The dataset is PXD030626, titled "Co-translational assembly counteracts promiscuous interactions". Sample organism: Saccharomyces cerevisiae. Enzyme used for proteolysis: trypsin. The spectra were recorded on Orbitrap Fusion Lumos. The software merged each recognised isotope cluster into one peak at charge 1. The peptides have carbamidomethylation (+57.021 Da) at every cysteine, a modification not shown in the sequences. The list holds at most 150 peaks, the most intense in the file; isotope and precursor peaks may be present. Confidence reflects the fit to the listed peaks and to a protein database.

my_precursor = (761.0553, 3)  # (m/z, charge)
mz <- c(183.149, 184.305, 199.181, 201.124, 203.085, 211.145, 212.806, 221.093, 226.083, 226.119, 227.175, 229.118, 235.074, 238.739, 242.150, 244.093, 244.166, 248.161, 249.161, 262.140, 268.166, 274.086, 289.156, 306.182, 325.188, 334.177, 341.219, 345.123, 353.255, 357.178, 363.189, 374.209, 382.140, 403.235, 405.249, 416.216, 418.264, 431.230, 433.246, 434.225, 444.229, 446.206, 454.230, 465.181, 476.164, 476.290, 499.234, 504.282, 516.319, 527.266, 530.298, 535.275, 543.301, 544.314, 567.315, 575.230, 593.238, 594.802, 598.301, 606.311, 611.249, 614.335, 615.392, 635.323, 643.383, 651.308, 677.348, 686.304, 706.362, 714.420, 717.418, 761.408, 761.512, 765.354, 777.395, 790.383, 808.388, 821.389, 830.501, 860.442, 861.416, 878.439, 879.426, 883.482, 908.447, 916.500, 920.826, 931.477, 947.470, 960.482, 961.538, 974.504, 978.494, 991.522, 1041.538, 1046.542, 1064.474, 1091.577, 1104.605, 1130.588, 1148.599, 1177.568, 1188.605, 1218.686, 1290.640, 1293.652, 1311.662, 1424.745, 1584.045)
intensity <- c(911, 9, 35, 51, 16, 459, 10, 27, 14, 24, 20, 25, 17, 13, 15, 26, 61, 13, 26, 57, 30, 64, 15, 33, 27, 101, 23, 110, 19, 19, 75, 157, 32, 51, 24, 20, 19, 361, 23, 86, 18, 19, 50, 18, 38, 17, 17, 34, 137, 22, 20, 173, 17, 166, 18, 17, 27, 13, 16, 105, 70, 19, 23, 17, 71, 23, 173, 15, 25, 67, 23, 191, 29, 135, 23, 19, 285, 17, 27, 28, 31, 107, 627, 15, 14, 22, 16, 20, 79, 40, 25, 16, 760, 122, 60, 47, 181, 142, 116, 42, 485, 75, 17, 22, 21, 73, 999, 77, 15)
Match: M(ox)SFTQPINEILILNDNFQK [0.90]
PTMs: oxidation on M1
Molecular formula: C102H161N25O32S
Calculated monoisotopic mass: 2280.1460 Da
Intensity explained: 11%
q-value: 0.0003
Organism: Saccharomyces cerevisiae
Precursor neutral mass: 2280.144 Da
Residues whose order the peaks leave open: M1-S2, T4-Q5, P6-I7, N8-E9, D15-K19
Fragment annotation:
- b9, 1064.474
- y6, 765.354
- y8, 991.522
- y9, 1104.605
- y7, 878.439
- b10, 1177.568
- b5, 611.249
- b3, 382.140
- y7-NH3, 861.416
- b5-H2O, 593.238
- y5, 651.308
- b11, 1290.640
- b4-H2O, 465.181
- b2, 235.074
- b7, 821.389
- y8-NH3, 974.504